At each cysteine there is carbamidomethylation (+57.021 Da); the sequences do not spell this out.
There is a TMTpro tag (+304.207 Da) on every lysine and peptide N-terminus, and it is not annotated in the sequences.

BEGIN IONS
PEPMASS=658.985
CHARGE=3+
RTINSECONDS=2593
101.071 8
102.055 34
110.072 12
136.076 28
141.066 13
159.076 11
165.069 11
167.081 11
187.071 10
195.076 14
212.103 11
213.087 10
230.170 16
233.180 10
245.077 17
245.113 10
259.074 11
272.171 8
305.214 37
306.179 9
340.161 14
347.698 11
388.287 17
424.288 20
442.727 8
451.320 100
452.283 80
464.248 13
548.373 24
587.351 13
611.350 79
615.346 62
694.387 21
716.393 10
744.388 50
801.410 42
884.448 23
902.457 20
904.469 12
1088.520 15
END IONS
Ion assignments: 102.055 -> immonium E | 136.076 -> immonium Y | 141.066 -> internal-GT-H2O | 159.076 -> internal-GT | 187.071 -> internal-EG | 245.077 -> internal-DE | 305.214 -> tag ion | 306.179 -> y2^2 | 424.288 -> a1 | 451.320 -> y1 | 452.283 -> b1 | 587.351 -> a2 | 611.350 -> y2 | 615.346 -> b2 | 694.387 -> y3-CH4SO | 716.393 -> a3 | 744.388 -> b3 | 801.410 -> b4 | 884.448 -> b5-H2O | 902.457 -> b5 | 1088.520 -> b7
Top candidate: FYEGTADEM(+15.99)CK (confident)
Molecular formula: C73[13C]14H133N15[15N]4O28S2; Monoisotopic mass: 1973.9360 Da; Explained intensity: 75%; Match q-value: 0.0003; Source protein: Hydroxyacylglutathione hydrolase, mitochondrial (HAGH, Q16775); Residues: 192-202; Observed mass: 1973.933 Da; Residues whose order the peaks leave open: A6-D7, E8-M9

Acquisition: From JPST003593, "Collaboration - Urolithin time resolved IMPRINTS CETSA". The sample was obtained from Homo sapiens. The sample: strain: HEK293; material: cells; fraction: 8. Proteolysis was carried out with trypsin. Mass spectrometer: Q Exactive. Fragmentation method: HCD.